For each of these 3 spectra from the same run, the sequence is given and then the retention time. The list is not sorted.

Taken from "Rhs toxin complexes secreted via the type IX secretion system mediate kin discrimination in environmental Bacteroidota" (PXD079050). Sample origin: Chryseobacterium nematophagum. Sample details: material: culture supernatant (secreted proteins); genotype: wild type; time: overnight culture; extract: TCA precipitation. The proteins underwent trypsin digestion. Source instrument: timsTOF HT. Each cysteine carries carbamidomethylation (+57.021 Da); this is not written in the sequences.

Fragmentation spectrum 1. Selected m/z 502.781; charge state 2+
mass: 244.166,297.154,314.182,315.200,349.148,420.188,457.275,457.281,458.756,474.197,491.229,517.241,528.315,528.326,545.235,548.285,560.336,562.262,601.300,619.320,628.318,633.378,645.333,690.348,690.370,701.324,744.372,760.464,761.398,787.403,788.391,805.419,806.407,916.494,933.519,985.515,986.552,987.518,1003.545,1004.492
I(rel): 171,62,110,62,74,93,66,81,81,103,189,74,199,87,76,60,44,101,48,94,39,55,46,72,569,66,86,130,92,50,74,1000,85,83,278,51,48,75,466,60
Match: AKNYAAAAPK (very high)
Assignments:
244.166	y2
315.200	y3
457.275	y5
528.315	y6
805.419	y8
933.519	y9
314.182	b3
548.285	b5
619.320	b6
690.348	b7
761.398	b8
788.391	y8-NH3
916.494	y9-NH3
458.756	y9-NH3++
297.154	b3-NH3
601.300	b6-H2O
744.372	b8-NH3
349.148	internal NYA
420.188	internal NYAA
Recorded at 17.6 min

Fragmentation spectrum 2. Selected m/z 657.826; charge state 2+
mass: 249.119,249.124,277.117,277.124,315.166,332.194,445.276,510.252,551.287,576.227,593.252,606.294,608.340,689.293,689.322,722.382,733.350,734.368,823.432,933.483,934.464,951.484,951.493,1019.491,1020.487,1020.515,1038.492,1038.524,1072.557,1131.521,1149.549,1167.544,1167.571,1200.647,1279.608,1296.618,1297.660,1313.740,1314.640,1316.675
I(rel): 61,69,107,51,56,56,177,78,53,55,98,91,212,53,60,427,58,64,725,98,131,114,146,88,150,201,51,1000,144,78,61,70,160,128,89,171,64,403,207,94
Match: FESQTNYLNAK (very high)
Assignments:
332.194	y3
445.276	y4
608.340	y5
722.382	y6
823.432	y7
951.493	y8
1038.524	y9
1167.571	y10
277.117	b2
593.252	b5
315.166	y3-NH3
933.483	y8-H2O
934.464	y8-NH3
1020.515	y9-H2O
1149.549	y10-H2O
576.227	b5-NH3
689.293	b6-H2O
249.124	a2
1314.640	p
Recorded at 34.4 min

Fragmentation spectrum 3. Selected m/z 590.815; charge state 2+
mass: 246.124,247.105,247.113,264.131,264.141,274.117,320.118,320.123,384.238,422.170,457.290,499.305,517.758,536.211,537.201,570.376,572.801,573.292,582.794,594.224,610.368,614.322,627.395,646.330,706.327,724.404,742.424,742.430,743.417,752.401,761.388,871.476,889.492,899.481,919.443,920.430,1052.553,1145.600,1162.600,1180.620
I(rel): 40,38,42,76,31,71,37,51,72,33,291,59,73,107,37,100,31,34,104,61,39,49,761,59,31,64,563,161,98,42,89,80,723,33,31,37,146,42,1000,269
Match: QYFDGLGRPK (very high)
Assignments:
457.290	y4
570.376	y5
627.395	y6
742.424	y7
889.492	y8
1052.553	y9
517.758	b9++
610.368	y6-NH3
871.476	y8-H2O
274.117	b2-H2O
422.170	b3-NH3
536.211	b4-H2O
537.201	b4-NH3
594.224	b5-NH3
706.327	b6-H2O
919.443	b8-H2O
920.430	b8-NH3
1180.620	p
320.123	internal FDG
384.238	internal GLGR
Recorded at 34.0 min